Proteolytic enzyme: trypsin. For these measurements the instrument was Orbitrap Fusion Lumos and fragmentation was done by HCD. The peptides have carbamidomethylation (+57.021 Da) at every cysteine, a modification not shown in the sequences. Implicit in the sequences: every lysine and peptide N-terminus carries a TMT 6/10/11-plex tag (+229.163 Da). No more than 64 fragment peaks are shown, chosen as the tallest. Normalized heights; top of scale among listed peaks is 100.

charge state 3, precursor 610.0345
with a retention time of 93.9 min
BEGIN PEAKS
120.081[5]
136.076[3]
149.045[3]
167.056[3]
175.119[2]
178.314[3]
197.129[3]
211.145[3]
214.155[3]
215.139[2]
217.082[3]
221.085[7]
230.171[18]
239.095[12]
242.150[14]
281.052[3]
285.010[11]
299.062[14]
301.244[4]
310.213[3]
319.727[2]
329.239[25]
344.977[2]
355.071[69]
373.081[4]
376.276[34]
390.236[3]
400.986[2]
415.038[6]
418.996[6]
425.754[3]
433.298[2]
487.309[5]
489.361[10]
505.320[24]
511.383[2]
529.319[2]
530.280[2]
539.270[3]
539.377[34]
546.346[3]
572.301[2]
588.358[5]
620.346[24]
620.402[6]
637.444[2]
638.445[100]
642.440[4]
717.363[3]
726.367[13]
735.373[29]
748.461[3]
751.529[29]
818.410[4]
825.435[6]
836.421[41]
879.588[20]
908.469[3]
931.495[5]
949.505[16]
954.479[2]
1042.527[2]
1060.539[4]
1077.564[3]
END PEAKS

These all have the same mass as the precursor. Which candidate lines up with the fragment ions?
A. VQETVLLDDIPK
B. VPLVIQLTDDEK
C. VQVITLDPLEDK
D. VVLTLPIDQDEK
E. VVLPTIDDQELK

Option B: VPLVIQLTDDEK.

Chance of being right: 0.99
Ion assignments: [(197.13, "internal LT-H2O"), (211.15, "internal PL"), (214.16, "internal IQ-CO"), (215.14, "internal LT"), (217.08, "internal TD"), (230.17, "tag ion"), (242.15, "internal IQ"), (301.24, "a1"), (310.21, "internal PLV"), (329.24, "b1"), (376.28, "y1"), (487.31, "y2-H2O"), (505.32, "y2"), (511.38, "a3"), (530.28, "y7-H2O^2"), (539.38, "b3"), (620.35, "y3"), (638.45, "b4"), (717.36, "y4-H2O"), (735.37, "y4"), (751.53, "b5"), (818.41, "y5-H2O"), (836.42, "y5"), (879.59, "b6"), (931.50, "y6-H2O"), (949.51, "y6"), (1060.54, "y7-NH3"), (1077.56, "y7")]